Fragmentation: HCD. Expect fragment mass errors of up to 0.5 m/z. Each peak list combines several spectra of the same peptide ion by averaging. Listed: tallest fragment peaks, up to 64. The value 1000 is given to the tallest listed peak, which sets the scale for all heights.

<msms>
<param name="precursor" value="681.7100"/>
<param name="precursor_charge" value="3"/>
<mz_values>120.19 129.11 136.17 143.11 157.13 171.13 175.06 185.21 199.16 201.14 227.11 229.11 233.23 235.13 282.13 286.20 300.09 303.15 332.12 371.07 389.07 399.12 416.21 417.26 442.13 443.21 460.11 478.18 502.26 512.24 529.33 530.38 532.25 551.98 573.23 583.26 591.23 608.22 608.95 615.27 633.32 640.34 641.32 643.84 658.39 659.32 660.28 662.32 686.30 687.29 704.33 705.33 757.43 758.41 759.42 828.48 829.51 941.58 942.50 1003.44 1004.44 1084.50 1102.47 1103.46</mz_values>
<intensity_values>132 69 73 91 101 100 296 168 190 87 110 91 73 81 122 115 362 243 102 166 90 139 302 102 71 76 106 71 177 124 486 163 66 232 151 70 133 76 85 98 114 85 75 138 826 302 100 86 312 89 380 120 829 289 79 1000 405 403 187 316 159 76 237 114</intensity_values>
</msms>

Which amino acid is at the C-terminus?
Arginine, i.e. R.

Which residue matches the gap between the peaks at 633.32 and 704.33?
A difference of 71.01 is observed; it matches alanine (A), residue mass 71.04.

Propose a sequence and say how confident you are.
IISM[Oxidation]ATAPSDVLAVELLQR (near certain)

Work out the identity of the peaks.
157.13 y(1)-H2O+
175.06 y(1)+
199.16 a(2)+
227.11 b(2)+
286.20 a(3)+
303.15 y(2)+
416.21 y(3)+
417.26 y(3)+ M+1
443.21 b(4)-H2O+
502.26 b(10)++
529.33 y(4)+
530.38 y(4)+ M+1
532.25 b(5)+
551.98 b(11)++
608.22 b(12)++
615.27 b(6)-H2O+
633.32 b(6)+
640.34 y(5)-H2O+
643.84 b(13)++
658.39 y(5)+
659.32 y(5)+ M+1
686.30 b(7)-H2O+
687.29 b(7)-H2O+ M+1
704.33 b(7)+
705.33 b(7)+ M+1
757.43 y(6)+
758.41 y(6)+ M+1
828.48 y(7)+
829.51 y(7)+ M+1
941.58 y(8)+
942.50 y(8)+ M+1
1003.44 b(10)+
1004.44 b(10)+ M+1
1084.50 b(11)-H2O+
1102.47 b(11)+
1103.46 b(11)+ M+1

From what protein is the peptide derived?
Phosphoenolpyruvate carboxylase 2 (PEP4, P51059), residues 529 to 547; it is shared, with other genes numbering 1.

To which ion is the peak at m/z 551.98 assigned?
The signal at m/z 551.98 corresponds to b(11)++, namely the first 11 residues (IISMATAPSDV), charge 2+.

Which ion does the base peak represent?
The ion observed at m/z 828.48 is y(7)+. It represents the last 7 residues (AVELLQR), charge 1+.

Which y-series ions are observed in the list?
y1, y2, y3, y4, y5, y6, y7 and y8.